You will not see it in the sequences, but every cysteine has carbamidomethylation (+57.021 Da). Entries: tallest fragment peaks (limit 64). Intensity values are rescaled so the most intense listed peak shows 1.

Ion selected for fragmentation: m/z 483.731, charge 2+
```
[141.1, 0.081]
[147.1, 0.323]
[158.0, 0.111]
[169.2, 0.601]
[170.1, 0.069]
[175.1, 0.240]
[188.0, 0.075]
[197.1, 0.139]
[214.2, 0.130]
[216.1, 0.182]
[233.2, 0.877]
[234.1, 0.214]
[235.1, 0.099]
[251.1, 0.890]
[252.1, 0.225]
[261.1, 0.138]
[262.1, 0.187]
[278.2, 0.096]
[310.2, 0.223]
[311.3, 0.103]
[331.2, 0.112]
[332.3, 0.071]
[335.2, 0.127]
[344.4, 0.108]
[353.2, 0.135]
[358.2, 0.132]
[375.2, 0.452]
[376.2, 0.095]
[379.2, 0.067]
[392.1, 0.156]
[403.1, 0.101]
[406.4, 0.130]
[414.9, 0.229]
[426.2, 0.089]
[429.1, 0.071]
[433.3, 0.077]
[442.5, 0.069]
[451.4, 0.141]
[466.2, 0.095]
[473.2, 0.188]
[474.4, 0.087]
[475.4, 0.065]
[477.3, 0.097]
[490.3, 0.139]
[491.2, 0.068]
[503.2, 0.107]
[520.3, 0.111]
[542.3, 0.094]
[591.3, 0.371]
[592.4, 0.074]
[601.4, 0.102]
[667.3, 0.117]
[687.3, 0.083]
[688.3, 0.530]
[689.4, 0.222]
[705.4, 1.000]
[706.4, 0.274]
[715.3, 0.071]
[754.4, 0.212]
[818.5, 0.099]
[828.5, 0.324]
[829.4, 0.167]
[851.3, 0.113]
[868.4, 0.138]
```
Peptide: M[Oxidation]IN[Deamidated]TDLSR [0.99]
Modified residues: oxidation on M1 and deamidation on N3
Matched intensity: 32%
Cleavages seen: 6 of 7
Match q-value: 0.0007
Protein match: Large ribosomal subunit protein uL4 (RPL4, P36578)
Taxon: Homo sapiens
Measured neutral mass: 965.447 Da
Residues the ladder does not order: M1-I2
Peaks accounted for:
* 705.4 = b6
* 233.2 = a2
* 375.2 = y3
* 591.3 = y5
* 175.1 = y1
* 473.2 = y4-NH3
* 262.1 = y2
* 490.3 = y4
* 261.1 = b2
* 358.2 = b3-H2O or y3-NH3
* 477.3 = b4
* 687.3 = b6-H2O

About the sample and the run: The sample was prepared from Homo sapiens. Experimental condition: strain: iPSC-derived neural progenitor line GM8330-8; material: nuclear fraction; treatment: CHD8 immunoprecipitation (antibody NB100-60418, C-terminal); extract: co-immunoprecipitate, in-gel trypsin digest. Digested with trypsin. Note that the data were acquired on Orbitrap Fusion with HCD fragmentation. MS2 resolution: low (0.5 m/z tolerance).